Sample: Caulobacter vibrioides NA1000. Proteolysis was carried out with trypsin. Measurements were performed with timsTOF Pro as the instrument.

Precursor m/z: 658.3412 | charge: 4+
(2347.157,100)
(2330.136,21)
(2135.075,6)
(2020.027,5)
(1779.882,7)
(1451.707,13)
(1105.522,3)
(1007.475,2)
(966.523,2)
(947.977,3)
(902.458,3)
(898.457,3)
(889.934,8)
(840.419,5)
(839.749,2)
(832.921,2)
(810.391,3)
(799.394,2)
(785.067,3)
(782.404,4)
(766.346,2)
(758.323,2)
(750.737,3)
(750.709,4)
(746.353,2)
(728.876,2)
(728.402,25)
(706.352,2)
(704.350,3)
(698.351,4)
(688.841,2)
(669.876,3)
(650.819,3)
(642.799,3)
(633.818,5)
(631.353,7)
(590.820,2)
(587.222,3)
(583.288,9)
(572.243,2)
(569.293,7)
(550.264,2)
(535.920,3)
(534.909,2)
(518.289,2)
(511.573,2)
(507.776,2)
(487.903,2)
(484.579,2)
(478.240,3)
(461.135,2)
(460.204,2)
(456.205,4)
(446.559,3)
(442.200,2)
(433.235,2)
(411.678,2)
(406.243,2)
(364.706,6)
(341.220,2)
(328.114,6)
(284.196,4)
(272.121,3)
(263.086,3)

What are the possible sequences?
LGIPDDKLNVNGGAC(+57.02)ALGHPIGASGAR (very strong)

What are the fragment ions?
- b3, 284.20
- PDD internal, 328.11
- y8^2+, 364.71
- y9^2+, 433.24
- y14^3+, 446.56
- PDDK internal, 456.21
- y16^3+, 484.58
- y11^2+, 518.29
- PDDKL internal, 569.29
- y7, 631.35
- y13^2+, 633.82
- y15-18^2+, 688.84
- y8, 728.40
- y23^3+, 750.71
- y18^2+, 832.92
- y26^3+, 839.75
- y19^2+, 889.93
- b9, 966.52
- y16, 1451.71
- y21, 2020.03
- y22, 2135.08
- y24-17, 2330.14
- y24, 2347.16